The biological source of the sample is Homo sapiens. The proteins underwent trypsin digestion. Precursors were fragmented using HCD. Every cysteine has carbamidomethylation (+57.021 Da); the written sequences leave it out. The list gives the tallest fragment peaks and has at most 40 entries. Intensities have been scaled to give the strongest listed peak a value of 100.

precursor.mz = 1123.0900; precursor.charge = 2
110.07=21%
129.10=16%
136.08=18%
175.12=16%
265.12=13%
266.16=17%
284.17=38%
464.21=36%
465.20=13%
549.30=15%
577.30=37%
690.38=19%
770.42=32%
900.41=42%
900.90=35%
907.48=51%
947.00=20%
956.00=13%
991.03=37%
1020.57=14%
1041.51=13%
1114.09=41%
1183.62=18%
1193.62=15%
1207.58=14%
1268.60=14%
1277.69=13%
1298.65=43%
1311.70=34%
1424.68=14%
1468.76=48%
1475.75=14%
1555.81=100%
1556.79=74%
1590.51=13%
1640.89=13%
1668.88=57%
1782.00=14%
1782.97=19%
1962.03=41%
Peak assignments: y2 at 284.17, y7 at 770.42, y8 at 907.48, y9 at 1020.57, y10 at 1183.62, y11 at 1298.65, y13 at 1468.76, y14 at 1555.81, y15 at 1668.88, y18++ at 991.03, b2 at 265.12, b4 at 464.21, b5 at 577.30, b6 at 690.38, b13 at 1475.75, b18 at 1962.03, y1-H2O at 129.10, y2-H2O at 266.16, y17-NH3++ at 947.00, b19-NH3++ at 1041.51, a5 at 549.30, p-H2O++ at 1114.09, imm(H) at 110.07, imm(Y) at 136.08
Top candidate: YTAQLLSGLDYLHSNSVVHK
Posterior probability: 0.99
Mods: none | Theoretical neutral mass: 2244.1539 Da | Matched intensity: 68% | Bond coverage: 11 of 19 | Protein: eIF-2-alpha kinase GCN2 (EIF2AK4, Q9P2K8) | Observed mass: 2244.165 Da | Order not shown by the fragments: Y1-T2, A3-Q4, G8-L9, S14-V18, H19-K20